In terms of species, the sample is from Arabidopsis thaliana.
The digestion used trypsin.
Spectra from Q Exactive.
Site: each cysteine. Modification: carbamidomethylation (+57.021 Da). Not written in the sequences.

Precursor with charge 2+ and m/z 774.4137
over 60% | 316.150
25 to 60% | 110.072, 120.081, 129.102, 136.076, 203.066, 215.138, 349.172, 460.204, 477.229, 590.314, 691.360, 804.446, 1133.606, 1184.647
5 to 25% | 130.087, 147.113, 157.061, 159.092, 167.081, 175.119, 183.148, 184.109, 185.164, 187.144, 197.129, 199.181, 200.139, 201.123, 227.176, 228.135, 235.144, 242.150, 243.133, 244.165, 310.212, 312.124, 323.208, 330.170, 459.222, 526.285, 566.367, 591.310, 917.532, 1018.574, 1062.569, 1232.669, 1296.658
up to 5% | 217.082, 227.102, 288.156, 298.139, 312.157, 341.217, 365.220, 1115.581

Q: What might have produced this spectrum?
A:
- SDLVDTLLTIQSDK	0.99

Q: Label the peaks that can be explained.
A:
147.113 → y1 +K
349.172 → y3 +SD
477.229 → y4 +Q
590.314 → y5 +I
691.360 → y6 +T
804.446 → y7 +L
917.532 → y8 +L
1018.574 → y9 +T
1133.606 → y10 +D
1232.669 → y11 +V
203.066 → b2 +SD
316.150 → b3 +L
129.102 → y1-H2O
130.087 → y1-NH3
459.222 → y4-H2O
460.204 → y4-NH3
1115.581 → y10-H2O
298.139 → b3-H2O
288.156 → a3
187.144 → int(TL-CO)
197.129 → int(TL-H2O)
199.181 → int(LL-CO)
215.138 → int(TL)
217.082 → int(DT)
227.176 → int(LL)
242.150 → int(IQ)

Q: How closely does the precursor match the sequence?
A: The m/z calculates to 774.4118, so the error is +2.5 ppm.

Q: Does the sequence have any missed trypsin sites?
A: None present.

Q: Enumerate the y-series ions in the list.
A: y1, y3, y4, y5, y6, y7, y8, y9, y10 and y11.

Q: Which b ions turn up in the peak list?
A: b2 and b3.